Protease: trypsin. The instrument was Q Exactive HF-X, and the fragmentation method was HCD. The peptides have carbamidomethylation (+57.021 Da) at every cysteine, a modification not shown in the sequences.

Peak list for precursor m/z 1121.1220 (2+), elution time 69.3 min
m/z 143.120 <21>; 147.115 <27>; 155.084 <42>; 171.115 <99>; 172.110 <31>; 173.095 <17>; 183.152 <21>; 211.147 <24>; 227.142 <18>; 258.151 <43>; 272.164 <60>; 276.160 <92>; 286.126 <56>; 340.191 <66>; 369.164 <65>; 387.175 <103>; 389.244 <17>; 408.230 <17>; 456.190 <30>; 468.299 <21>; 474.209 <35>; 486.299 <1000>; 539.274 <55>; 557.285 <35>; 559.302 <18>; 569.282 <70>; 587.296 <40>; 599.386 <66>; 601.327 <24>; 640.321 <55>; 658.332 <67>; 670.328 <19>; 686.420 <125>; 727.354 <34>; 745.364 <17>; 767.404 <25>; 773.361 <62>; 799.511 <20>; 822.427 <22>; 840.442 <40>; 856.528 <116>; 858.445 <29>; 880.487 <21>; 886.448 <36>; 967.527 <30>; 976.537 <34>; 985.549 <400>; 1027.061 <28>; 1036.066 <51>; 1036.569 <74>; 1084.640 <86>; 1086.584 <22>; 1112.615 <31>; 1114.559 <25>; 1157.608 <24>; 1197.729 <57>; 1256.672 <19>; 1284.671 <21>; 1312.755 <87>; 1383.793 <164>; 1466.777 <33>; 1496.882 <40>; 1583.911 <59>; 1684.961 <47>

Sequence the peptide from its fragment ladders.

The 2+ precursor ion, m/z 1121.1220, has neutral mass 2240.229 Da.

Here is the y series, read from the C-terminus and starting from water plus a proton (19.018):
y1 147.115: +128.097 = K
y2 276.160: +129.045 = E
y3 389.244: +113.084 = L/I
y4 486.299: +97.055 = P
y5 599.386: +113.087 = L/I
y6 686.420: +87.034 = S
y7 799.511: +113.091 = L/I
y8 856.528: +57.017 = G
y10 1084.640: +228.112 = a gap, perhaps D + L/I, or E + V, or M + P
y11 1197.729: +113.089 = L/I
y12 1312.755: +115.026 = D
y13 1383.793: +71.038 = A
y14 1496.882: +113.089 = L/I
y15 1583.911: +87.029 = S
y16 1684.961: +101.050 = T
Intact peptide (MH+) less the final y ion: 556.28 = an unassigned stretch

The b ions, taken from the N-terminus, build up from a proton (1.007):
b2 171.115: +170.108 = a gap, perhaps A + V, or G + L/I
b3 272.164: +101.049 = T
b(n) 557.285: +285.121 = an unassigned stretch
b(n) 658.332: +101.047 = T
b(n) 745.364: +87.032 = S
b(n) 858.445: +113.081 = L/I
b(n) 1157.608: +299.163 = a gap, perhaps L/I + W
b(n) 1256.672: +99.064 = V

The complement of y 856.528 lies 129.04 from b 1256.672: E

Together the steps give [170.108 Da]T[285.121 Da]TSLADLVEGLSLPLEK, with each open stretch written as its mass. Any L could be I.

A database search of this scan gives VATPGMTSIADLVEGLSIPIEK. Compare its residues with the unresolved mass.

170.108: VA, 170.106 by calculation
285.121: PGM, 285.115 by calculation
The whole peptide comes to 2240.197 Da, against 2240.229 measured.

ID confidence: 0.99
Peak identities: 143.120 = a2, 147.115 = y1, 155.084 = int PG, 171.115 = b2, 173.095 = int AT, 183.152 = int IP-CO, 211.147 = int IP, 258.151 = y2-H2O, 272.164 = b3, 276.160 = y2, 286.126 = int PGM, 340.191 = int PIE, 387.175 = int TPGM, 389.244 = y3, 408.230 = b5-H2O, 474.209 = int PGMTS, 486.299 = y4, 539.274 = b6-H2O, 557.285 = b6, 587.296 = int PGMTSI, 599.386 = y5, 640.321 = b7-H2O, 658.332 = b7, 686.420 = y6, 727.354 = b8-H2O, 745.364 = b8, 799.511 = y7, 840.442 = b9-H2O, 856.528 = y8, 858.445 = b9, 976.537 = y19-H2O(2+), 985.549 = y19(2+), 1027.061 = y20-H2O(2+), 1036.066 = y20(2+), 1036.569 = y20(2+) isotope, 1084.640 = y10, 1112.615 = precursor-NH3(2+), 1157.608 = b12, 1197.729 = y11, 1256.672 = b13, 1312.755 = y12, 1383.793 = y13, 1496.882 = y14, 1583.911 = y15, 1684.961 = y16